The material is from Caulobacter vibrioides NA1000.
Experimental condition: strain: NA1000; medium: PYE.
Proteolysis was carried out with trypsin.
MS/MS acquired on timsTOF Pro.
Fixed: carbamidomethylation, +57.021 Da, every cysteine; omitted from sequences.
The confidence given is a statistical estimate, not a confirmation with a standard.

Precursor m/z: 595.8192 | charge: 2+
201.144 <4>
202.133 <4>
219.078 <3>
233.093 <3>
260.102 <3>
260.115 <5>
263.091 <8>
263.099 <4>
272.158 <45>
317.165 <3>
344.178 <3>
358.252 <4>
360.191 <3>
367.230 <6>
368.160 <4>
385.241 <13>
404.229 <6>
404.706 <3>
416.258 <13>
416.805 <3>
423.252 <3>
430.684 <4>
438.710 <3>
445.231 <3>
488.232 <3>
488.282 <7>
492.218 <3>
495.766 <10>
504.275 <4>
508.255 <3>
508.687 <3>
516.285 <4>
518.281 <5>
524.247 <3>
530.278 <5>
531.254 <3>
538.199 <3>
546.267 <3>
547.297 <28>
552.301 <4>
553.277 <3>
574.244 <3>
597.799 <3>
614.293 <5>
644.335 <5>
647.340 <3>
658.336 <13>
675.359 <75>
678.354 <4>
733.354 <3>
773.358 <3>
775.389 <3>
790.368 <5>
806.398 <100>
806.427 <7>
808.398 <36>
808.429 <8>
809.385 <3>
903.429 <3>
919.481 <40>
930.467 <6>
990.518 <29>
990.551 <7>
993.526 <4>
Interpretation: SLALMQMGAIR (99%)
Formula: C50H91N15O14S2 | Monoisotopic mass: 1189.6311 Da | Cleavages seen: 8 of 10 | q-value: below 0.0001 | Source protein: Conserved hypothetical membrane protein (CCNA_01724, A0A0H3C8N5) | Organism: Caulobacter vibrioides
Explained peaks:
m/z 260.10: int. MQ
m/z 272.16: b3
m/z 367.23: b4-18
m/z 385.24: b4
m/z 416.26: y4
m/z 495.77: y9^2+
m/z 516.29: b5
m/z 530.28: y5-17
m/z 547.30: y5
m/z 552.30: y10^2+
m/z 644.34: b6
m/z 658.34: y6-17
m/z 675.36: y6
m/z 775.39: b7
m/z 806.40: y7
m/z 903.43: b9
m/z 919.48: y8
m/z 990.52: y9